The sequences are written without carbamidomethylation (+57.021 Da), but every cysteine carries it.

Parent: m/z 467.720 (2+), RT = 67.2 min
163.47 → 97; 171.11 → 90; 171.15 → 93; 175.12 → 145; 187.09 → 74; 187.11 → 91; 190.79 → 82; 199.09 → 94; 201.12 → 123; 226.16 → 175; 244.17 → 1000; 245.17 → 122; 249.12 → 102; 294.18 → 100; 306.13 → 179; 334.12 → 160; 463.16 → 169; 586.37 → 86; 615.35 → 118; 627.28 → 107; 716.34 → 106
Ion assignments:
ion	m/z
y2+	244.17
b2+	334.12
b3+	463.16
y2-H2O+	226.16
b5-CH4SO+	627.28
a2+	306.13
ID: M[Oxidation]WELDPK
Conf.: strong, 95%
Modifications: oxidation on M1 | Matched intensity: 54% | Cleavages seen: 3 of 6 | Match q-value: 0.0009 | Observed mass: 933.425 Da

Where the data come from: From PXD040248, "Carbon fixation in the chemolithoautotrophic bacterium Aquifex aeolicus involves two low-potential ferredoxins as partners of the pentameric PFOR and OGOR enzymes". The material is from Aquifex aeolicus. The sample: strain: VF5; material: cells; medium: SME mineral medium with H2/CO2 and thiosulfate; time: late exponential phase; extract: soluble fraction. Enzymatic digestion was performed using trypsin. Precursors were fragmented using HCD; instrument: Q Exactive.